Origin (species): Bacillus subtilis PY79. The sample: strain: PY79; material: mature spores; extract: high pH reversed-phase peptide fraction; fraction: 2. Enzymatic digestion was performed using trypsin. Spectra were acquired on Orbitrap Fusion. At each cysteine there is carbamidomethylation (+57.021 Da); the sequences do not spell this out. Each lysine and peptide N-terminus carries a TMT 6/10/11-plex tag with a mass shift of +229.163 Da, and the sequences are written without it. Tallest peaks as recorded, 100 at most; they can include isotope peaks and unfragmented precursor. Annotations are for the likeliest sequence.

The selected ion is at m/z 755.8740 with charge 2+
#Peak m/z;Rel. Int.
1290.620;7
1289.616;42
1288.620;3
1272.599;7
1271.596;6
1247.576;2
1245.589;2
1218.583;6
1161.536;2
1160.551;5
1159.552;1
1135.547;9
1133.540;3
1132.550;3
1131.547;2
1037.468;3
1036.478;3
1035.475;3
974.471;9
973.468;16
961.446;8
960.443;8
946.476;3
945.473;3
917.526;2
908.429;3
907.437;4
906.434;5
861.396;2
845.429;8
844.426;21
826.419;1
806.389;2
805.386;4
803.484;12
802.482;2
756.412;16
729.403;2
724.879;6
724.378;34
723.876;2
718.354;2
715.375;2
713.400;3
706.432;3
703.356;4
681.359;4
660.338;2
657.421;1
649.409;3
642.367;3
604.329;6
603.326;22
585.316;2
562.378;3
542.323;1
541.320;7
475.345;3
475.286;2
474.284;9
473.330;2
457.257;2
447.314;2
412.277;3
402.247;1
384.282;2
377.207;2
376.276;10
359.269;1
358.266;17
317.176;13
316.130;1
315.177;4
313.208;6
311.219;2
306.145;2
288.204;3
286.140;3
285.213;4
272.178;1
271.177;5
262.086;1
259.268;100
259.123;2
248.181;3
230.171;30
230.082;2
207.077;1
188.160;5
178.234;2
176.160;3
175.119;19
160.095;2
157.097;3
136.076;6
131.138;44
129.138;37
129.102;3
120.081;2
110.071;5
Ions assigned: y1 = 175.12 | y2 = 288.20 | y3 = 474.28 | y4 = 603.33 | y5 = 718.35 | y6 = 805.39 | y7 = 906.43 | y8 = 1035.48 | b1 = 377.21 | b6 = 908.43 | b7 = 1037.47 | y2-NH3 = 271.18 | y3-NH3 = 457.26 | y4-H2O = 585.32 | b2-CH4SO = 412.28 | b3-CH4SO = 541.32 | b4-CH4SO = 642.37 | b5-CH4SO = 729.40 | b6-CH4SO = 844.43 | b7-CH4SO = 973.47 | b8-CH4SO = 1159.55 | p-CH4SO(2+) = 723.88 | whole tag = 230.17 | reporter = 129.14 | reporter = 131.14 | y2-NH3 13C = 272.18 | y3 13C = 475.29 | b3-CH4SO 13C = 542.32 | y4 13C = 604.33 | y6 13C = 806.39 | b6-CH4SO 13C = 845.43 | y7 13C = 907.44 | b7-CH4SO 13C = 974.47 | y8 13C = 1036.48
Best match: M[+15.9949]VETSDEWIR [90%]
Elemental formula: C62[13C]4H104N15[15N]O22S
Mass error: -0.1 ppm
Bond coverage: 9 of 9
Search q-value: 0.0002
Organism: Bacillus subtilis
Observed mass: 1509.733 Da
Stretches of unproven order: none